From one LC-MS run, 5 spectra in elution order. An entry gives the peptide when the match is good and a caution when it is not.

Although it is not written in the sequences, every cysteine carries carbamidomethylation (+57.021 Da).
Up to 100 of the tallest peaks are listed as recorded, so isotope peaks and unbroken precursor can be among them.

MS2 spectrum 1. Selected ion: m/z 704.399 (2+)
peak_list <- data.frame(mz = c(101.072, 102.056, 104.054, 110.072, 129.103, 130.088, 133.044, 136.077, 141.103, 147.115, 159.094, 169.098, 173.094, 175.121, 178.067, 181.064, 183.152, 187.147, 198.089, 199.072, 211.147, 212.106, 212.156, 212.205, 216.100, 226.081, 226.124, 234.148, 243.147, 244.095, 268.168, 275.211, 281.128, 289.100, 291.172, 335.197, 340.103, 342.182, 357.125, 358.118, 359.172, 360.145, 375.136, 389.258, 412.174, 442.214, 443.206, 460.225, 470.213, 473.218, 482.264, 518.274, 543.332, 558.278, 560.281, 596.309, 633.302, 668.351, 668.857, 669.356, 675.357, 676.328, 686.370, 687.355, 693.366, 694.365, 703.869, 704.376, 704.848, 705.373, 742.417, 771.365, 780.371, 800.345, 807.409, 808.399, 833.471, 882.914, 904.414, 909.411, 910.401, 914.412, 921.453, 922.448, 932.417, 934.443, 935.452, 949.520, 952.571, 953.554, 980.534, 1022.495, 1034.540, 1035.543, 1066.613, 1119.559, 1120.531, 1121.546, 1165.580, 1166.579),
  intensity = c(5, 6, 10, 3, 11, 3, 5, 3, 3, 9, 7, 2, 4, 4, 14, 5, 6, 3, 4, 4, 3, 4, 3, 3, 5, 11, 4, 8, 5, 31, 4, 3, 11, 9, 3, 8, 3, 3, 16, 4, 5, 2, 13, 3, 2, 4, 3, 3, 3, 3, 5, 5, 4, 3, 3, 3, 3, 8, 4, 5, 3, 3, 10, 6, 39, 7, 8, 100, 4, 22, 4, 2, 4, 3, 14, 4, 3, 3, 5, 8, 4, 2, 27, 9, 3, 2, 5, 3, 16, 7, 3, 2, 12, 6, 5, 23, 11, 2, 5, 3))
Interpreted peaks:
175.121: y_1
543.332: y_5
952.571: y_9
1066.613: y_10
342.182: b_3
101.072: Q immonium
Potential peptides: {"VNQNPIAQPLASR": "55%"}

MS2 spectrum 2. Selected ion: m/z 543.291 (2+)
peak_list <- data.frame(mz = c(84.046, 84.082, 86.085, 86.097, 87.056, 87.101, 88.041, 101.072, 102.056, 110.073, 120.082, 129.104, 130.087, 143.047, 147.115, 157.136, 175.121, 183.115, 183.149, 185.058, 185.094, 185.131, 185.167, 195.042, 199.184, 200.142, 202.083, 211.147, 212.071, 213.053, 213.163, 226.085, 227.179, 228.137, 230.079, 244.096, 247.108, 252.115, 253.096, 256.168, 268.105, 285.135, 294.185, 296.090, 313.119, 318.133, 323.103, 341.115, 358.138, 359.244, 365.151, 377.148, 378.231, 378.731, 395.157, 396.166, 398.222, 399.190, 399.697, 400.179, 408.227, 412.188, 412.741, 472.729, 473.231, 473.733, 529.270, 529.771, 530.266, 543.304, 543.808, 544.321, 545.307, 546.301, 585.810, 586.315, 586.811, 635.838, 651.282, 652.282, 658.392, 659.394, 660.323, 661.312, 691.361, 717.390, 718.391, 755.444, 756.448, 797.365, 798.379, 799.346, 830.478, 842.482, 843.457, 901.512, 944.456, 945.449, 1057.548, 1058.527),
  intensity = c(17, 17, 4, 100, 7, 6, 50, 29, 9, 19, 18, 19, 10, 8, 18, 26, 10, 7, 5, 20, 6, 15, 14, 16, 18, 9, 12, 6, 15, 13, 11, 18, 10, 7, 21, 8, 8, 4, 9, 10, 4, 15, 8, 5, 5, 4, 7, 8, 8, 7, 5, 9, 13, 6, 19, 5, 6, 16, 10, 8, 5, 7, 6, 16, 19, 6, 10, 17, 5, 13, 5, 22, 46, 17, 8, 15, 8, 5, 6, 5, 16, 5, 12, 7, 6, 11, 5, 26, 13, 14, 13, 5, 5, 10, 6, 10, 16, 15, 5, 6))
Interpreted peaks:
175.121: y_1
359.244: y_3
545.307: y_5
658.392: y_6
755.444: y_7
378.231: y_7 2+
842.482: y_8
244.096: b_2
798.379: b_8
412.741: y_8-H2O 2+
226.085: b_2-H2O
313.119: b_3-H2O
102.056: a_1
84.046: E-H2O immonium
86.097: L/I immonium
87.056: N immonium
87.101: L/I immonium 13C
378.731: y_7 2+ 13C
659.394: y_6 13C
756.448: y_7 13C
Potential peptides: {"ENSPLGEALR": "99%"}
Explained intensity: 27%
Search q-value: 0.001
Specificity: one end was not made by the enzyme
Stretches of unproven order: E1-N2, G6-E7

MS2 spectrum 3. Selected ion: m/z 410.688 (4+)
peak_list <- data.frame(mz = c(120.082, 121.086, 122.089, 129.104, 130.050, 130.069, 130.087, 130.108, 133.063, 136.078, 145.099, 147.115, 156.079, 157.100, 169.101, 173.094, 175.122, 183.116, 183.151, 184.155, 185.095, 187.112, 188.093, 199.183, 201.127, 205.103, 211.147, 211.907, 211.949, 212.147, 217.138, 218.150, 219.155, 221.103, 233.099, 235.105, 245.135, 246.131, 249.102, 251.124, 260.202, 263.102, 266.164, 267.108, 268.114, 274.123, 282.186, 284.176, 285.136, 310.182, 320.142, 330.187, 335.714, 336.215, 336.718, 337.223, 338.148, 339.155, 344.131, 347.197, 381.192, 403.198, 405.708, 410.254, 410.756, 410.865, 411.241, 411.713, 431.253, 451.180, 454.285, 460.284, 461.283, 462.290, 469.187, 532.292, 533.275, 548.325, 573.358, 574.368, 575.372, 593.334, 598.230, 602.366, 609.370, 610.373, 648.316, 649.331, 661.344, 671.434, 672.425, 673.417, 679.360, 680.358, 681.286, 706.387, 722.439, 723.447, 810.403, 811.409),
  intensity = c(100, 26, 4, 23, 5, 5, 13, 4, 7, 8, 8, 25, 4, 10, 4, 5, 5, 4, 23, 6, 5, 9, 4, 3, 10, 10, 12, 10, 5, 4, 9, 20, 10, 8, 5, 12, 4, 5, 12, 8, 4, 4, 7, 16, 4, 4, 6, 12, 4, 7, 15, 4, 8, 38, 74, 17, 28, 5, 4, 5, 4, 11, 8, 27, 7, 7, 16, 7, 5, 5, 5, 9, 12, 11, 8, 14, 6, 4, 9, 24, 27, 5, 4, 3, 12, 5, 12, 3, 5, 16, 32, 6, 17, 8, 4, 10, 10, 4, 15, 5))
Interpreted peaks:
147.115: y_1
284.176: y_2
532.292: y_4
679.360: y_5
810.403: y_6
405.708: y_6 2+
267.108: b_2
338.148: b_3
469.187: b_4
598.230: b_5
129.104: y_1-H2O
130.087: y_1-NH3
266.164: y_2-H2O
661.344: y_5-H2O
249.102: b_2-H2O
320.142: b_3-H2O
451.180: b_4-H2O
120.082: F immonium
121.086: F immonium 13C
122.089: F immonium 13C2
268.114: b_2 13C
339.155: b_3 13C
680.358: y_5 13C
811.409: y_6 13C
Potential peptides: {"EHAMETMMFTFHK": "99%"}
Explained intensity: 34%
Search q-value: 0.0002
Specificity: one end was not made by the enzyme
Stretches of unproven order: E1-H2, T6-M7, T10-F11

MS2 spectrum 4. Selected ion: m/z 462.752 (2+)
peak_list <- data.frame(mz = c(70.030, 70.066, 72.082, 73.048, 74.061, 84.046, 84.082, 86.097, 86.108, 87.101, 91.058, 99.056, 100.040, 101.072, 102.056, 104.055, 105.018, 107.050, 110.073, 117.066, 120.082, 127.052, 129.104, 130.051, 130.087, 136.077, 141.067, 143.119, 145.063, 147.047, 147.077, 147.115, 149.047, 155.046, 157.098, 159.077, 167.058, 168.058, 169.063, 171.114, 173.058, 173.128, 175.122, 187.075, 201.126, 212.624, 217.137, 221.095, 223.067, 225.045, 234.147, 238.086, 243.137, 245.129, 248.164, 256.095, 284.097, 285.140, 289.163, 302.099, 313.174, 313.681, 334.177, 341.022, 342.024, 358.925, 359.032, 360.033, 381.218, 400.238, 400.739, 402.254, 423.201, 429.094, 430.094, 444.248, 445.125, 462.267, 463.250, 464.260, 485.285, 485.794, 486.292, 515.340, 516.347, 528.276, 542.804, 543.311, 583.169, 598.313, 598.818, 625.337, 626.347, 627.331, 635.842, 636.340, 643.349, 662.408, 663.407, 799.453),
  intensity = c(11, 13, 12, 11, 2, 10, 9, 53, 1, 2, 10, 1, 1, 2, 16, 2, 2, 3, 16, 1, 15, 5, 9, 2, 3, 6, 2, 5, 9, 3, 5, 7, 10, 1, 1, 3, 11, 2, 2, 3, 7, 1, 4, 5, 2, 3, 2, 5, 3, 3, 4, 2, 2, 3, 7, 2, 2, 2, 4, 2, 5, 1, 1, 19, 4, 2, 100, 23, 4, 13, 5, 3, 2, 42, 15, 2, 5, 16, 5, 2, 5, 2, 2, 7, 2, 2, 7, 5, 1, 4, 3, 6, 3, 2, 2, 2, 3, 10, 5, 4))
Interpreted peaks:
147.115: y_1
234.147: y_2
381.218: y_3
528.276: y_4
625.337: y_5
313.174: y_5 2+
187.075: b_2
129.104: y_1-H2O
130.087: y_1-NH3
102.056: a_1
159.077: a_2
70.066: P immonium
84.046: E-H2O immonium
84.082: K-NH3 immonium
86.097: L/I immonium
120.082: F immonium
87.101: L/I immonium 13C
Potential peptides: {"EGLPFFSK": "75%"}

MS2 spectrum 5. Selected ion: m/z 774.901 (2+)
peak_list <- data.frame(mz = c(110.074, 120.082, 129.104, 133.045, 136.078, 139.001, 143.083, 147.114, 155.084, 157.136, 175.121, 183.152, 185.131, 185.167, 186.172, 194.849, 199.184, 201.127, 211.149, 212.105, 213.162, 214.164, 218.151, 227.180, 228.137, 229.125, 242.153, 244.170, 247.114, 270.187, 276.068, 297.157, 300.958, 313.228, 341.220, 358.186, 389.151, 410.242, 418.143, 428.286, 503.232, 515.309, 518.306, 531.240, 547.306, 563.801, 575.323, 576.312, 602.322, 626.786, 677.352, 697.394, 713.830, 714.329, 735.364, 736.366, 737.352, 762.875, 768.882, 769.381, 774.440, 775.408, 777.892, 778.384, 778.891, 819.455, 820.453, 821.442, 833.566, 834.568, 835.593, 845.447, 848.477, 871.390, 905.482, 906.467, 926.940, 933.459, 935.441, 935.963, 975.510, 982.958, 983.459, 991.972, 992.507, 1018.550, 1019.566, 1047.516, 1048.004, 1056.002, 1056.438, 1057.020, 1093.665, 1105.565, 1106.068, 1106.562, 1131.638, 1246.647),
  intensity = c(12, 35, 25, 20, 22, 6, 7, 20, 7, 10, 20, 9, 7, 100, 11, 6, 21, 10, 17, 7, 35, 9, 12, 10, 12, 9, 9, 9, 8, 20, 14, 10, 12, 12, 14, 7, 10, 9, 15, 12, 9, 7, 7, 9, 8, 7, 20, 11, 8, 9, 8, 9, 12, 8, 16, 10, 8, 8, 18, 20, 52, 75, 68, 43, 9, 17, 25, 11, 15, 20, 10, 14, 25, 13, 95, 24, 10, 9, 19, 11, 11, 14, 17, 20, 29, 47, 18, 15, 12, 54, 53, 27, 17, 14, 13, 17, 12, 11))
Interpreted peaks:
175.121: y_1
518.306: y_4
575.323: y_5
905.482: y_8
1018.550: y_9
1131.638: y_10
1246.647: y_11
143.083: b_2
418.143: b_4
133.045: C(cam) immonium
Potential peptides: {"AACDLLGCLGMVIR": "99%"}
Explained intensity: 14%
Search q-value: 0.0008
Specificity: one end was not made by the enzyme
Stretches of unproven order: G7-L9, M11-I13

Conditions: This one is from Homo sapiens. Conditions of this sample: strain: HK-2; material: cells; treatment: sodium oxalate. The enzyme used for digestion was trypsin. Spectra were recorded on Q Exactive using HCD fragmentation.